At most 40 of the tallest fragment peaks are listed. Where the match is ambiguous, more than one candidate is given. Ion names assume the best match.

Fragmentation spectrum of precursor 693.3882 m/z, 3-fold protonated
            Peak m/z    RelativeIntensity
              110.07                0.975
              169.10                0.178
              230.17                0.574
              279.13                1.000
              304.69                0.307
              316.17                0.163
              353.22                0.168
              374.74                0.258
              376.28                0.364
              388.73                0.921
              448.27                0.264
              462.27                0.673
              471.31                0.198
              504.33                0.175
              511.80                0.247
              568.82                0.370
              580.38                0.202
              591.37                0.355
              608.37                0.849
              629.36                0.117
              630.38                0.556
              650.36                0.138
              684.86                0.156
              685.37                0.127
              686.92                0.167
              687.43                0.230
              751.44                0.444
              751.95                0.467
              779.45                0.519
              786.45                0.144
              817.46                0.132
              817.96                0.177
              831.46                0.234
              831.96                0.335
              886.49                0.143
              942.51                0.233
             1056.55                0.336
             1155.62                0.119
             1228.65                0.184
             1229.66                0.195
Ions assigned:
mz,ion
110.07,imm(H)
169.10,int. PA
230.17,tag ion
304.69,b(4)++
316.17,int. PAF
353.22,b(5)++
376.28,y(1)
388.73,b(6)++
462.27,b(7)++
471.31,b(3)
504.33,y(2)
511.80,b(8)++
568.82,b(9)++
580.38,a(4)
591.37,y(3)
608.37,b(4)
650.36,b(10)++
779.45,y(5)
942.51,y(6)
1056.55,y(7)
1155.62,y(8)
Ranked matches:
#1 (tmt)-IAGHPAFVNYSTSQK(tmt) (99%)
Mods: a TMT 6/10/11-plex tag on the N-terminus and a TMT 6/10/11-plex tag on K15 | Elemental formula: C89[13C]8H150N22[15N]2O26 | Calculated mass: 2077.1362 Da | Error: +3.1 ppm | Share of listed intensity explained: 60% | Protein's organism: Rattus norvegicus | Cleavage: one end was not made by the enzyme | Stretches of unproven order: I1-G3, S11-T12

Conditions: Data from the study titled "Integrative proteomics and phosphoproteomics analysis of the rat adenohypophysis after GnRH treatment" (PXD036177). The sample analysed here came from Rattus norvegicus. Conditions of this sample: material: adenohypophysis; multiplexed conditions: negative control and GnRH (gonadorelin) treated. Enzymatic digestion was performed using trypsin. The measurements used Q Exactive HF as the mass spectrometer and HCD for fragmentation.